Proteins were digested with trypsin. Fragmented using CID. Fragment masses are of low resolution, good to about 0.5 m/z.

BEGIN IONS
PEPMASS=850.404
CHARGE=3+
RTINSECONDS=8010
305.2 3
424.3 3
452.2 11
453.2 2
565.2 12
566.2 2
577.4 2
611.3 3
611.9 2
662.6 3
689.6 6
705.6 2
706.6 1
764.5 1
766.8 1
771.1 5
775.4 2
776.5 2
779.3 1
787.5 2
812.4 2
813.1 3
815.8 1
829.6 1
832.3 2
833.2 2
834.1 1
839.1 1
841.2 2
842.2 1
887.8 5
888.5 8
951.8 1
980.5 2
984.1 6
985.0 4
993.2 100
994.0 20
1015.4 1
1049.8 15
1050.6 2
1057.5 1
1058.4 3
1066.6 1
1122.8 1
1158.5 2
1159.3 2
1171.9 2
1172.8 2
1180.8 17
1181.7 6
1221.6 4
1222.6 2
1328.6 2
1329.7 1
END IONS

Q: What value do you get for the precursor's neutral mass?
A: 2548.190 Da = 3 × (m/z − 1.00728).

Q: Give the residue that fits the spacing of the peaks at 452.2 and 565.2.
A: Between the peaks lies a gap of 113.0, matching leucine or isoleucine (L/I), for which the residue mass is 113.1.

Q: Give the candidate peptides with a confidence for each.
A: [Acetyl]-M[Oxidation]DFLPISFYRPGYQAQGTPM[Oxidation]R
Conf.: confident

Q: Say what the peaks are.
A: a3 = 424.3 | b3 = 452.2 | b3 isotope = 453.2 | b4 = 565.2 | b4 isotope = 566.2 | y11++ = 611.3 | y12++ = 689.6 | y13++ = 771.1 | b6 = 775.4 | y17-H2O++ = 984.1 | y17++ = 993.2 | y18++ = 1049.8 | b9 = 1172.8 | y20++ = 1180.8 | y11 = 1221.6 | y11 isotope = 1222.6

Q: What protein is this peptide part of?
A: Heat shock protein beta-1 (CGI_10017582, K1R1K6), residues 1 to 21 (not unique: other genes encoding it, 1).

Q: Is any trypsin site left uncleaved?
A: Zero missed sites.

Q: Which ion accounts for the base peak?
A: The peak at m/z 993.2 is the ion y17++, which here means the last 17 residues (PISFYRPGYQAQGTPMR), charge 2+.